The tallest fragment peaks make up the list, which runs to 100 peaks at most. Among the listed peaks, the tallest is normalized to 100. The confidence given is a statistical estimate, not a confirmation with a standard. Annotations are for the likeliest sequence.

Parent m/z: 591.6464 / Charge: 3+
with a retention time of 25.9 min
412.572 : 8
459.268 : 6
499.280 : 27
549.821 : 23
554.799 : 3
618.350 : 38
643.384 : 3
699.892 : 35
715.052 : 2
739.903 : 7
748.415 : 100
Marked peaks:
y14^2+ 748.42
y12^2+ 618.35
y13^2+ 699.89
y11^2+ 549.82
y14-17^2+ 739.90
y5 459.27
y7 643.38
Call: GGYPYHGRIEALAAAAR
Conf.: 90%
Modified residues: none
Precursor mass error: +3.1 ppm
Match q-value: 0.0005
Residues the ladder does not order: G1-Y3, G7-E10, A11-L12, A13-R17

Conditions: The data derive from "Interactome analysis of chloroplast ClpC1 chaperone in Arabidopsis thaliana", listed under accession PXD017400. In terms of species, the sample is from Arabidopsis thaliana. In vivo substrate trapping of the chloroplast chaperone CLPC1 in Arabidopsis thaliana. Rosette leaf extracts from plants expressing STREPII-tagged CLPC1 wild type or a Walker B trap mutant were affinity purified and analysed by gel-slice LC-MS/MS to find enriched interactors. Experimental condition: material: rosette leaf, StrepTactin affinity eluate. Enzyme: trypsin. Instrument for these spectra: Q Exactive.